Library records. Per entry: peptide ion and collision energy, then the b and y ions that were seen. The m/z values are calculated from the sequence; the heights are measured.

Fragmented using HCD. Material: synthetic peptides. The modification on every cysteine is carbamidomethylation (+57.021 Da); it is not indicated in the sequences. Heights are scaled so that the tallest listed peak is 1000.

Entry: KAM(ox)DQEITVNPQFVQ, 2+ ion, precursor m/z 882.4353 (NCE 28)
mz 147.076 intensity 681 y1
mz 200.139 intensity 9 b2
mz 246.145 intensity 644 y2
mz 347.175 intensity 39 b3
mz 393.213 intensity 223 y3
mz 416.697 intensity 9 b7^2+
mz 462.202 intensity 68 b4
mz 467.221 intensity 63 b8^2+
mz 516.755 intensity 43 b9^2+
mz 521.272 intensity 44 y4
mz 573.777 intensity 158 b10^2+
mz 590.260 intensity 50 b5
mz 618.325 intensity 951 y5
mz 622.303 intensity 198 b11^2+
mz 686.332 intensity 219 b12^2+
mz 719.303 intensity 126 b6
mz 732.367 intensity 295 y6
mz 759.867 intensity 601 b13^2+
mz 809.401 intensity 62 b14^2+
mz 831.436 intensity 9 y7
mz 832.387 intensity 439 b7
mz 932.484 intensity 41 y8
mz 933.435 intensity 182 b8
mz 1032.503 intensity 585 b9
mz 1045.568 intensity 10 y9
mz 1146.546 intensity 1000 b10
mz 1243.599 intensity 13 b11
mz 1371.657 intensity 81 b12
mz 1518.726 intensity 17 b13

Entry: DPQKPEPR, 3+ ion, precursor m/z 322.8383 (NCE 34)
mz 136.589 intensity 20 y2^2+
mz 175.119 intensity 1000 y1
mz 213.087 intensity 29 b2
mz 249.637 intensity 178 y4^2+
mz 272.172 intensity 705 y2
mz 313.685 intensity 75 y5^2+
mz 498.267 intensity 650 y4
mz 626.362 intensity 65 y5

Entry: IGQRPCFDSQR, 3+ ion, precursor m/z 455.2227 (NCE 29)
mz 171.113 intensity 36 b2
mz 175.119 intensity 54 y1
mz 390.210 intensity 125 y3
mz 505.237 intensity 36 y4
mz 533.248 intensity 35 y8^2+
mz 597.278 intensity 122 y9^2+
mz 625.788 intensity 1000 y10^2+
mz 652.305 intensity 11 y5
mz 909.388 intensity 69 y7

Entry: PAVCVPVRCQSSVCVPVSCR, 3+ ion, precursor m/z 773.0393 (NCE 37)
mz 169.097 intensity 1000 b2
mz 175.119 intensity 172 y1
mz 268.166 intensity 333 b3
mz 309.655 intensity 22 y5^2+
mz 335.150 intensity 38 y2
mz 422.182 intensity 91 y3
mz 428.196 intensity 208 b4
mz 521.250 intensity 46 y4
mz 527.265 intensity 49 b5
mz 618.303 intensity 674 y5
mz 624.317 intensity 27 b6
mz 627.808 intensity 13 b11^2+
mz 671.324 intensity 14 b12^2+
mz 717.371 intensity 125 y6
mz 797.866 intensity 44 y13^2+
mz 847.400 intensity 36 y14^2+
mz 877.402 intensity 224 y7
mz 895.927 intensity 715 y15^2+
mz 945.461 intensity 245 y16^2+
mz 976.470 intensity 69 y8
mz 1025.476 intensity 499 y17^2+
mz 1063.502 intensity 83 y9
mz 1075.010 intensity 312 y18^2+
mz 1110.529 intensity 299 y19^2+
mz 1150.534 intensity 88 y10
mz 1254.608 intensity 14 b11
mz 1278.593 intensity 43 y11
mz 1341.640 intensity 42 b12
mz 1438.624 intensity 106 y12
mz 1440.709 intensity 30 b13

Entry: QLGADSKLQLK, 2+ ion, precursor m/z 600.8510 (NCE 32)
mz 147.113 intensity 359 y1
mz 242.150 intensity 306 b2
mz 260.197 intensity 293 y2
mz 299.171 intensity 60 b3
mz 358.737 intensity 96 y6^2+
mz 388.255 intensity 153 y3
mz 416.250 intensity 96 y7^2+
mz 451.769 intensity 60 y8^2+
mz 480.280 intensity 321 y9^2+
mz 501.340 intensity 231 y4
mz 527.798 intensity 51 b10^2+
mz 536.822 intensity 144 y10^2+
mz 629.434 intensity 97 y5
mz 700.362 intensity 121 b7
mz 716.466 intensity 453 y6
mz 813.446 intensity 211 b8
mz 831.493 intensity 318 y7
mz 902.531 intensity 105 y8
mz 941.505 intensity 60 b9
mz 959.552 intensity 1000 y9
mz 1054.589 intensity 27 b10
mz 1072.636 intensity 84 y10

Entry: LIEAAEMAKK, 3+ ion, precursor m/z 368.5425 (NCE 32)
mz 147.113 intensity 765 y1
mz 227.175 intensity 326 b2
mz 239.146 intensity 50 y4^2+
mz 275.208 intensity 744 y2
mz 303.668 intensity 37 y5^2+
mz 339.186 intensity 215 y6^2+
mz 346.245 intensity 751 y3
mz 356.218 intensity 108 b3
mz 374.705 intensity 129 y7^2+
mz 427.255 intensity 54 b4
mz 439.226 intensity 28 y8^2+
mz 477.285 intensity 1000 y4
mz 606.328 intensity 611 y5
mz 677.365 intensity 668 y6
mz 748.402 intensity 593 y7
mz 877.445 intensity 274 y8

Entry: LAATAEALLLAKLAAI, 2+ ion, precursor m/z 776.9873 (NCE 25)
mz 132.102 intensity 514 y1
mz 185.128 intensity 876 b2
mz 203.139 intensity 971 y2
mz 256.166 intensity 525 b3
mz 274.176 intensity 172 y3
mz 357.213 intensity 367 b4
mz 387.260 intensity 92 y4
mz 428.250 intensity 328 b5
mz 515.355 intensity 813 y5
mz 557.293 intensity 550 b6
mz 583.861 intensity 793 b12^2+
mz 586.392 intensity 1000 y6
mz 628.330 intensity 706 b7
mz 640.403 intensity 606 b13^2+
mz 675.921 intensity 358 b14^2+
mz 699.476 intensity 921 y7
mz 741.414 intensity 898 b8
mz 812.560 intensity 811 y8
mz 854.498 intensity 918 b9
mz 925.644 intensity 248 y9
mz 967.582 intensity 421 b10
mz 996.682 intensity 401 y10
mz 1038.619 intensity 562 b11
mz 1125.724 intensity 324 y11
mz 1166.714 intensity 345 b12
mz 1196.761 intensity 233 y12
mz 1279.798 intensity 354 b13
mz 1297.809 intensity 120 y13
mz 1350.836 intensity 450 b14
mz 1368.846 intensity 113 y14
mz 1421.873 intensity 110 b15

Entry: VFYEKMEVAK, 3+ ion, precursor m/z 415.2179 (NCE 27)
mz 147.113 intensity 421 y1
mz 159.113 intensity 11 y3^2+
mz 218.150 intensity 181 y2
mz 247.144 intensity 139 b2
mz 317.218 intensity 93 y3
mz 353.202 intensity 57 y6^2+
mz 417.723 intensity 91 y7^2+
mz 446.261 intensity 84 y4
mz 499.255 intensity 1000 y8^2+
mz 572.789 intensity 851 y9^2+
mz 577.301 intensity 237 y5
mz 705.396 intensity 440 y6
mz 834.439 intensity 346 y7
mz 927.428 intensity 46 b7
mz 997.502 intensity 44 y8

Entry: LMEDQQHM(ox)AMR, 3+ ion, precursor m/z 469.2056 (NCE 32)
mz 175.119 intensity 531 y1
mz 245.132 intensity 267 b2
mz 306.159 intensity 184 y2
mz 331.149 intensity 200 y5^2+
mz 377.197 intensity 575 y3
mz 441.692 intensity 94 b7^2+
mz 459.208 intensity 173 y7^2+
mz 489.201 intensity 71 b4
mz 516.721 intensity 503 y8^2+
mz 524.232 intensity 513 y4
mz 581.242 intensity 876 y9^2+
mz 646.763 intensity 1000 y10^2+
mz 661.291 intensity 829 y5
mz 789.349 intensity 361 y6
mz 917.408 intensity 59 y7
mz 1032.435 intensity 133 y8

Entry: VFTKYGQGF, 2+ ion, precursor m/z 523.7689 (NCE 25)
mz 166.086 intensity 107 y1
mz 223.108 intensity 161 y2
mz 247.144 intensity 389 b2
mz 348.192 intensity 44 b3
mz 351.166 intensity 14 y3
mz 400.701 intensity 7 y7^2+
mz 408.188 intensity 12 y4
mz 412.719 intensity 3 b7^2+
mz 441.229 intensity 11 b8^2+
mz 474.235 intensity 82 y8^2+
mz 476.287 intensity 9 b4
mz 571.251 intensity 86 y5
mz 639.350 intensity 14 b5
mz 696.372 intensity 12 b6
mz 699.346 intensity 100 y6
mz 800.394 intensity 1000 y7
mz 824.430 intensity 58 b7
mz 881.452 intensity 37 b8
mz 947.462 intensity 211 y8

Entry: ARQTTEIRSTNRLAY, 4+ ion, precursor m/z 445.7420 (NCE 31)
mz 178.606 intensity 10 b3^2+
mz 182.081 intensity 355 y1
mz 228.146 intensity 157 b2
mz 229.130 intensity 19 b4^2+
mz 253.118 intensity 60 y2
mz 279.653 intensity 5 b5^2+
mz 356.204 intensity 139 b3
mz 365.209 intensity 19 y9^3+
mz 366.202 intensity 5 y3
mz 369.201 intensity 5 y6^2+
mz 420.221 intensity 27 b11^3+
mz 457.252 intensity 183 b4
mz 472.255 intensity 251 b12^3+
mz 478.767 intensity 7 b8^2+
mz 490.767 intensity 79 y8^2+
mz 509.950 intensity 128 b13^3+
mz 522.303 intensity 62 y4
mz 533.629 intensity 155 b14^3+
mz 547.309 intensity 716 y9^2+
mz 558.299 intensity 50 b5
mz 570.308 intensity 31 y14^3+
mz 572.807 intensity 15 b10^2+
mz 611.831 intensity 1000 y10^2+
mz 629.829 intensity 20 b11^2+
mz 636.346 intensity 29 y5
mz 662.354 intensity 267 y11^2+
mz 687.342 intensity 66 b6
mz 712.878 intensity 25 y12^2+
mz 737.394 intensity 15 y6
mz 764.421 intensity 10 b13^2+
mz 824.426 intensity 50 y7